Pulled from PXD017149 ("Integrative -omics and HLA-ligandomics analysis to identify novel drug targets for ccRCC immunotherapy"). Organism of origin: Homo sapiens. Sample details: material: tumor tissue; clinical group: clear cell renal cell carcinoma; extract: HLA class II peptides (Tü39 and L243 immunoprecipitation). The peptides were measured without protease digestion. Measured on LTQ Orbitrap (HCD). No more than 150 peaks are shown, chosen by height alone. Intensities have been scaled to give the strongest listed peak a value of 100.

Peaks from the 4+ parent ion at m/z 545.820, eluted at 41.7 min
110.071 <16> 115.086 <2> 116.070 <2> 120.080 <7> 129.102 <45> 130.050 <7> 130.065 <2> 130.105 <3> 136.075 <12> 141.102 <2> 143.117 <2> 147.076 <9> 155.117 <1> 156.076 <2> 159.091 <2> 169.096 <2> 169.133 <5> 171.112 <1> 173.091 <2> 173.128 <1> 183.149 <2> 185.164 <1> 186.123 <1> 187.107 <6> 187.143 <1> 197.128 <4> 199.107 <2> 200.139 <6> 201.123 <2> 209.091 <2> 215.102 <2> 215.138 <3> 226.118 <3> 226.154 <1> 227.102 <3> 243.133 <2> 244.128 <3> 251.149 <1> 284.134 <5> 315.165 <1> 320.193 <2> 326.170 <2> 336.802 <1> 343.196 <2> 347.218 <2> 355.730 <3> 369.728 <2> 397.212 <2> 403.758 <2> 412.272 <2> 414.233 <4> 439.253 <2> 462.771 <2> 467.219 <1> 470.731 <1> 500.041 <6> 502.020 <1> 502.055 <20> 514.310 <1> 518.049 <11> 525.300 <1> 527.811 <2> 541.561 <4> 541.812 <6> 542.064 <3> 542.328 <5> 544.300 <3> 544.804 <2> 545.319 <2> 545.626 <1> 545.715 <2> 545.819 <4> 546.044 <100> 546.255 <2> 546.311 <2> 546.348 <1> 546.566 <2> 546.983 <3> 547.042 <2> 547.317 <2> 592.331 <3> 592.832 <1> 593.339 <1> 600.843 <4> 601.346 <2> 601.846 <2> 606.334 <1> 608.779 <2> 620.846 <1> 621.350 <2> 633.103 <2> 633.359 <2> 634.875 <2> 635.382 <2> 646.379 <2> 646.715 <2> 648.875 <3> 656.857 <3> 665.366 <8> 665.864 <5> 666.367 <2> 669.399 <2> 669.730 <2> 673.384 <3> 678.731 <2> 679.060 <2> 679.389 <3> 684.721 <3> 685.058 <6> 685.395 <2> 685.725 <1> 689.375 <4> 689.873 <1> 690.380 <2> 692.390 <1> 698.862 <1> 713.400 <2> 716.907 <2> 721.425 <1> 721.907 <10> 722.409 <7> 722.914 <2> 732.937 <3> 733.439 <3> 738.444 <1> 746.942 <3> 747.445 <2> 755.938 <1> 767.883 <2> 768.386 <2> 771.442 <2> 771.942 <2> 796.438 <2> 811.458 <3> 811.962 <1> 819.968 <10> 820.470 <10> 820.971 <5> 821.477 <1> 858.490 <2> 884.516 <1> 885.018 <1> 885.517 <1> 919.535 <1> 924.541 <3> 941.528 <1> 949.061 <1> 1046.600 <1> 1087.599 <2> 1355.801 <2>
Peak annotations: 147.076 y1 +Q, 284.134 y2 +H, 796.438 y7, 924.541 y8 +K, 462.771 y8(2+), 1087.599 y9 +Y, 600.843 y10(2+) +L, 665.366 y11(2+) +E, 721.907 y12(2+) +I, 771.442 y13(2+) +V, 819.968 y14(2+) +P, 919.535 y16(2+) +AK, 646.379 y17(3+) +V, 684.721 y18(3+) +D, 244.128 b2 +KD, 343.196 b3 +V, 414.233 b4 +A, 542.328 b5 +K, 320.193 b6(2+) +P, 738.444 b7 +V, 369.728 b7(2+), 949.061 b17(2+), 678.731 b18(3+) +H, 130.050 y1-17, 592.331 y10-17(2+), 656.857 y11-17(2+), 713.400 y12-17(2+), 811.458 y14-17(2+), 226.118 b2-18, 227.102 b2-17, 326.170 b3-17, 199.107 b4-17(2+), 525.300 b5-17, 721.425 b7-17, 541.561 prec-17(4+), 545.819 prec(4+), 439.253 int PVIE, 110.071 imm(H), 136.075 imm(Y), 541.812 prec-17(4+) M+1, 542.064 prec-17(4+) M+2, 592.832 y10-17(2+) M+1, 601.346 y10(2+) M+1, 601.846 y10(2+) M+2, 646.715 y17(3+) M+1, 665.864 y11(2+) M+1, 666.367 y11(2+) M+2, 679.060 b18(3+) M+1, 679.389 b18(3+) M+2, 685.058 y18(3+) M+1, 685.395 y18(3+) M+2, 685.725 y18(3+) M+3, 722.409 y12(2+) M+1, 722.914 y12(2+) M+2, 771.942 y13(2+) M+1, 811.962 y14-17(2+) M+1, 820.470 y14(2+) M+1, 820.971 y14(2+) M+2, 821.477 y14(2+) M+3
Possible peptides:
1) KDVAKPVIELYKSRGVLHQ - secure, 99%
PTMs: none; Explained intensity: 38%; Bonds covered: 14 of 18; Source protein: Adenylate kinase 4, mitochondrial (AK4, P27144); Measured neutral mass: 2179.251 Da